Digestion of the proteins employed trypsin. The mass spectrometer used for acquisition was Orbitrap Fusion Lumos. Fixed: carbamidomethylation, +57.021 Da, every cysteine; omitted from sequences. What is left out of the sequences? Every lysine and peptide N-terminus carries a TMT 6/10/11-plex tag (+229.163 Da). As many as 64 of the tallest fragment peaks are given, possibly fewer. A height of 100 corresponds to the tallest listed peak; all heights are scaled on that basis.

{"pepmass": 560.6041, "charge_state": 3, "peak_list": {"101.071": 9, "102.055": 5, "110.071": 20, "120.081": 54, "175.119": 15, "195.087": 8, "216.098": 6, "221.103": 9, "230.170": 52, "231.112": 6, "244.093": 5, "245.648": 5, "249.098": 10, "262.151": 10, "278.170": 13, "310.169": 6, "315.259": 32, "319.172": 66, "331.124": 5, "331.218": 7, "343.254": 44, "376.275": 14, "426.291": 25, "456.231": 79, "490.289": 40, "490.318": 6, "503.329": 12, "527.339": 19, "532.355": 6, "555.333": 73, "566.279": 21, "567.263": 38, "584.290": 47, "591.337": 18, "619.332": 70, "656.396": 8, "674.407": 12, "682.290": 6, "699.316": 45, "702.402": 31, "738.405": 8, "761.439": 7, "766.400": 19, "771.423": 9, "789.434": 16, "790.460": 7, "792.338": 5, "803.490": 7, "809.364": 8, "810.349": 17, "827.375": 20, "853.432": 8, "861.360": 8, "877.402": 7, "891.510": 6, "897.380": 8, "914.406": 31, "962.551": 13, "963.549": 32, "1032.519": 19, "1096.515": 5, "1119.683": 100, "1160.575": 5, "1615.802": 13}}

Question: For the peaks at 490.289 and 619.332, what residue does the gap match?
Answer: With a residue mass of 129.043, glutamate (E) matches the gap of 129.043.

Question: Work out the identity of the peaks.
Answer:
175.12,y1 +R
262.15,y2 +S
319.17,y3 +G
456.23,y4 +H
584.29,y5 +Q
699.32,y6 +D
827.38,y7 +Q
914.41,y8 +S
343.25,b1 +I
490.29,b2 +M(+15.99)
619.33,b3 +E
766.40,b4 +F
853.43,b5 +S
1096.52,b7 +QD
566.28,y5-H2O
567.26,y5-NH3
682.29,y6-NH3
809.36,y7-H2O
810.35,y7-NH3
897.38,y8-NH3
426.29,b2-CH4SO
555.33,b3-CH4SO
702.40,b4-CH4SO
789.43,b5-CH4SO
1032.52,b7-CH4SO
1160.58,b8-CH4SO
315.26,a1
591.34,a3
738.41,a4
195.09,int(HG)
216.10,int(SQ)
244.09,int(QD)
331.12,int(SQD)
101.07,imm. Q
102.06,imm. E
110.07,imm. H
120.08,imm. F
230.17,whole tag

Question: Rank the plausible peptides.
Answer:
- IM(+15.99)EFSQDQHGSR (prob. 99%)